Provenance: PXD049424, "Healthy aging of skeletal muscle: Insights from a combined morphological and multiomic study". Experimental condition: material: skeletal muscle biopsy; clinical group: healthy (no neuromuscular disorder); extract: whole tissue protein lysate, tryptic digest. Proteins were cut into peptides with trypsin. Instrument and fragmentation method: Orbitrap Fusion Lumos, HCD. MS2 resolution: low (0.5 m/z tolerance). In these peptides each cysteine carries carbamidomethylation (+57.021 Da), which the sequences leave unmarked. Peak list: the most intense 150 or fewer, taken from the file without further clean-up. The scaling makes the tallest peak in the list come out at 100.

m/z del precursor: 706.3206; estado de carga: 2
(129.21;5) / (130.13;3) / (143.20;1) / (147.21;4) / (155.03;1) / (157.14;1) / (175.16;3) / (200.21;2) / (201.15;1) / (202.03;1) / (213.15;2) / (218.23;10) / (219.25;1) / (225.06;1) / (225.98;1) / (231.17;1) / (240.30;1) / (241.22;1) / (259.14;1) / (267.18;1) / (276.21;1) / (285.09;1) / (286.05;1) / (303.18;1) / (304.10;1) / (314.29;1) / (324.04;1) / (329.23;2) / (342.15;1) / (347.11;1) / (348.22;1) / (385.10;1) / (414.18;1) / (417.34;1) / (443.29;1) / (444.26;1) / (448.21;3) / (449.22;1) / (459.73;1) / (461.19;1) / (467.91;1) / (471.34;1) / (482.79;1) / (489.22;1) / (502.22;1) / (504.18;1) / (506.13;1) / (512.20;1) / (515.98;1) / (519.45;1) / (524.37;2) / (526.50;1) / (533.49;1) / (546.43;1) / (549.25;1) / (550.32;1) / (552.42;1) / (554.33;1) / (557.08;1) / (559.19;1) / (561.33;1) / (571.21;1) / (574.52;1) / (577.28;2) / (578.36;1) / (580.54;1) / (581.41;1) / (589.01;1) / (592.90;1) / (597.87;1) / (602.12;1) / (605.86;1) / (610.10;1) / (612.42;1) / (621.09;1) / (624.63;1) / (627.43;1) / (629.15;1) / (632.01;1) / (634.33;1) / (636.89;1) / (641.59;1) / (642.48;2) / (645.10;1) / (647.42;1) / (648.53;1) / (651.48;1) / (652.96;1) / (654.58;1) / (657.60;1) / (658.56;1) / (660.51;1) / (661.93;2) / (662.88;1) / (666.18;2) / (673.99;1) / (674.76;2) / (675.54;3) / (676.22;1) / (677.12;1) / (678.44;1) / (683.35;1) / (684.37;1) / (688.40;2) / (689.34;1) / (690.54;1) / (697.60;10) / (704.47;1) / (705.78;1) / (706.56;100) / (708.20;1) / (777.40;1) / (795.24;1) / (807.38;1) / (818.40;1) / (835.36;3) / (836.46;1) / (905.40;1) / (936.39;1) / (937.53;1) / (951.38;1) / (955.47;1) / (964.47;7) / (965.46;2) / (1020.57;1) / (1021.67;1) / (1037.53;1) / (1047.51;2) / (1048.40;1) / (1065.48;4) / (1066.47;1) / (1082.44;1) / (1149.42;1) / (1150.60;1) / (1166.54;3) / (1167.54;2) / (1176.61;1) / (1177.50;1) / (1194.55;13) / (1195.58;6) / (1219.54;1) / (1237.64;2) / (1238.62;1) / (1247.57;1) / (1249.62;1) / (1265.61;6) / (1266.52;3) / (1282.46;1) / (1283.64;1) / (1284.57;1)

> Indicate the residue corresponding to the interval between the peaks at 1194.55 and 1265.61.
Subtraction gives 71.06, which matches the residue mass of alanine (A) (71.04).

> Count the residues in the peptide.
11 residues in total.

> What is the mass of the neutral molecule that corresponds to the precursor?
The m/z less the proton mass (1.00728), all multiplied by 2, is 1410.627 Da.

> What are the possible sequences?
REQYEEETEAK [high]

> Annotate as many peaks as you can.
- 147.21: y1
- 218.23: y2
- 347.11: y3
- 448.21: y4
- 414.18: b3
- 964.47: b7
- 482.79: b7++
- 1065.48: b8
- 1194.55: b9
- 1265.61: b10
- 200.21: y2-H2O
- 329.23: y3-H2O
- 1047.51: b8-H2O
- 1176.61: b9-H2O
- 1177.50: b9-NH3
- 1247.57: b10-H2O
- 129.21: a1
- 807.38: a6
- 1166.54: a9
- 697.60: p-H2O++
- 449.22: y4 M+1
- 965.46: b7 M+1
- 1048.40: b8-H2O M+1
- 1066.47: b8 M+1
- 1195.58: b9 M+1
- 1266.52: b10 M+1

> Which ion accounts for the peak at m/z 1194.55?
The annotation at m/z 1194.55 is b9, which stands for the first 9 residues (REQYEEETE), charge 1+.

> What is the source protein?
Myosin-6 (MYH6, P13533), residues 1346 to 1356; the same sequence is also encoded elsewhere (other genes: 1).

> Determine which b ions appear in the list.
b3, b7, b8, b9 and b10.